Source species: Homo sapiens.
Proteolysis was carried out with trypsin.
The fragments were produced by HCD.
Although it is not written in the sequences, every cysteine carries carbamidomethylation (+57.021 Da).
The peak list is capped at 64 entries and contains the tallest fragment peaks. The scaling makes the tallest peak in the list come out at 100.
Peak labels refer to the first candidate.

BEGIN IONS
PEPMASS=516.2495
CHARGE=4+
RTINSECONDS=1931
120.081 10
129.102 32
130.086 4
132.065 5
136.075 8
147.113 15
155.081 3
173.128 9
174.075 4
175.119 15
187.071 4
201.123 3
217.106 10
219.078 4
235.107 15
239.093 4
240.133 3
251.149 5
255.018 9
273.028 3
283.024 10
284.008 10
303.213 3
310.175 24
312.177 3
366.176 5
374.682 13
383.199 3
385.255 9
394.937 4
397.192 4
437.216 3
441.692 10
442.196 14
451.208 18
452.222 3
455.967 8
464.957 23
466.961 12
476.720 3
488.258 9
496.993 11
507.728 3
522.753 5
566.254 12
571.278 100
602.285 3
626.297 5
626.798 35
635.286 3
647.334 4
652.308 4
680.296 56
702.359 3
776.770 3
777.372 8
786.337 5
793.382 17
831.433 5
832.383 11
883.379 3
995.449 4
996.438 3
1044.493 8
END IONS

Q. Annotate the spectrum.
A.
  147.113 y1 +K
  310.175 y2 +Y
  602.285 y4 +YE
  1044.493 y8
  522.753 y8++
  571.278 y9++ +P
  251.149 b2 +IH
  366.176 b3 +N[Deamidated]
  437.216 b4 +A
  566.254 b5 +E
  680.296 b6 +N
  793.382 b7 +I
  397.192 b7++
  129.102 y1-H2O
  130.086 y1-NH3
  626.297 y10-H2O++
  626.798 y10-NH3++
  452.222 b8-H2O++
  155.081 int. PG
  187.071 int. N[Deamidated]A
  136.075 Y immonium

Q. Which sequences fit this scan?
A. {"IHN[Deamidated]AENIQPGEQKYEYK": "99%"}

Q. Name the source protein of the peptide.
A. Eukaryotic translation initiation factor 4 gamma 1 (EIF4G1, Q04637), residues 581 to 597.

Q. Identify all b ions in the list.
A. b2, b3, b4, b5, b6 and b7.

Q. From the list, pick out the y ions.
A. y1, y2, y4, y8 and y9.

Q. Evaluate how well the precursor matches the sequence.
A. theoretical_mz=516.2524; error=-5.5 ppm.